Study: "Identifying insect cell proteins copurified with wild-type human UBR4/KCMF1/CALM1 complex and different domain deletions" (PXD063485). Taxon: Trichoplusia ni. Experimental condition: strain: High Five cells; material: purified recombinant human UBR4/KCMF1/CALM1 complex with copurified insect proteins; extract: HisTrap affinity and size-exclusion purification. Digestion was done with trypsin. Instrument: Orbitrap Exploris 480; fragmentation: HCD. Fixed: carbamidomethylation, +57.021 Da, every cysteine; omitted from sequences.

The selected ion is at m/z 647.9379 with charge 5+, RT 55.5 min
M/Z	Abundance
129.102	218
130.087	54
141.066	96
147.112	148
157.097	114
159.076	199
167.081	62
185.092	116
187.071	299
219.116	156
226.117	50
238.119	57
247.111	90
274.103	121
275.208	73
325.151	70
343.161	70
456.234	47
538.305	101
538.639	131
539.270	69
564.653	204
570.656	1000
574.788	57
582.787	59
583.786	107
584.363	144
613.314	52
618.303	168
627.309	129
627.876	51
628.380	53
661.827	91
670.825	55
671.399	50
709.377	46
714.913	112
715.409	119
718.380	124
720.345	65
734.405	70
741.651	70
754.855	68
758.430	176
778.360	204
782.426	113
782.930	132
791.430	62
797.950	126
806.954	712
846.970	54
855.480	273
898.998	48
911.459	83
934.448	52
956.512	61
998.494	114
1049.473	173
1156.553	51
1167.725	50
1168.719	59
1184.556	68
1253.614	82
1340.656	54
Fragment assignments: 147.112 [y1+] | 275.208 [y2+] | 1167.725 [y11+] | 584.363 [y11++] | 627.876 [y12++] | 671.399 [y13++] | 714.913 [y14++] | 758.430 [y15++] | 806.954 [y16++] | 538.305 [y16+++] | 855.480 [y17++] | 570.656 [y17+++] | 898.998 [y18++] | 187.071 [b2+] | 274.103 [b3+] | 1184.556 [b12+] | 720.345 [b15++] | 129.102 [y1-H2O+] | 130.087 [y1-NH3+] | 797.950 [y16-H2O++] | 846.970 [y17-NH3++] | 754.855 [b16-H2O++] | 159.076 [a2+] | 1156.553 [a12+] | 157.097 [internal-GV] | 167.081 [internal-SP-H2O] | 185.092 [internal-SP] | 226.117 [internal-PGA] | 343.161 [internal-PSAS] | 538.639 [y16+++ iso1] | 628.380 [y12++ iso1] | 715.409 [y14++ iso1] | 1168.719 [y11+ iso1]
Best hit: GESPGAAEERSLPSASPPSSSSPGVERVAAIKK [high, 90%]
Calculated mass: 3234.6480 Da | Share of listed intensity explained: 63% | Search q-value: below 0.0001 | From protein: Ataxin-2-like protein (LOC113495904, A0A7E5VQT9) | Organism: Trichoplusia ni